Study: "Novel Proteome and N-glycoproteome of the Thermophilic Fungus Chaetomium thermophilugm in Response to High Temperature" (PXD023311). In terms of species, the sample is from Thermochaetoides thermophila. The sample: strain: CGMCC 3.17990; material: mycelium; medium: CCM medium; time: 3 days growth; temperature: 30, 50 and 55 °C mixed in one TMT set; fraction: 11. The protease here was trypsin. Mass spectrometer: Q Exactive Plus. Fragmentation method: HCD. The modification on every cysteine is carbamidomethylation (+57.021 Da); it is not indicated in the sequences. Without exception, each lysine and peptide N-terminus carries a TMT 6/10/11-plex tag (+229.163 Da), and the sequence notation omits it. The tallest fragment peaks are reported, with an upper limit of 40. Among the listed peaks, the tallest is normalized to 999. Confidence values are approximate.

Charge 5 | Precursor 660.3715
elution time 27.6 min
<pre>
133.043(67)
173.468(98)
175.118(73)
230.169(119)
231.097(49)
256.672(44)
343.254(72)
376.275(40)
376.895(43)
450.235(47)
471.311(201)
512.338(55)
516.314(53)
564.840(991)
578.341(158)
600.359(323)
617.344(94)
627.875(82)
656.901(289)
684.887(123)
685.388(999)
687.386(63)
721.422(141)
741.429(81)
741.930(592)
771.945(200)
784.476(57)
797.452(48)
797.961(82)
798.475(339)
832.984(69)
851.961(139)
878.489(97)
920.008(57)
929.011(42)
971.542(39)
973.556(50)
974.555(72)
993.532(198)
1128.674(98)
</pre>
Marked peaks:
  685.388 b8^2
  564.840 y8^2
  741.930 b9^2
  798.475 b10^2
  600.359 y9^2
  656.901 y10^2
  471.311 b2
  771.945 y12^2
  993.532 b13^2
  578.341 b6^2
  721.422 y11^2
  851.961 y13^2
  230.169 intact tag
  1128.674 y8
  878.489 b11^2
  617.344 y5
  627.875 b7^2
  175.118 y1
  343.254 b1
  133.043 imm. C(cam)
  687.386 int(DDKV)
  920.008 b12-H2O^2
  512.338 int(PGK)
  516.314 y7^2
  231.097 int(TE)
  376.895 y8^3
  929.011 b12^2
Plausible peptides:
#1 IQPDDKVDILCTELAPGKPITMR, 99%
Modifications: only the fixed ones
Calculated monoisotopic mass: 3296.8445 Da
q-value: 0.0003
Protein: Aconitate hydratase, mitochondrial (CTHT_0048840, G0SB45)
Position in protein: 702-724
Protein's organism: Chaetomium thermophilum
Stretches of unproven order: P3-K6, G17-K18, P19-M22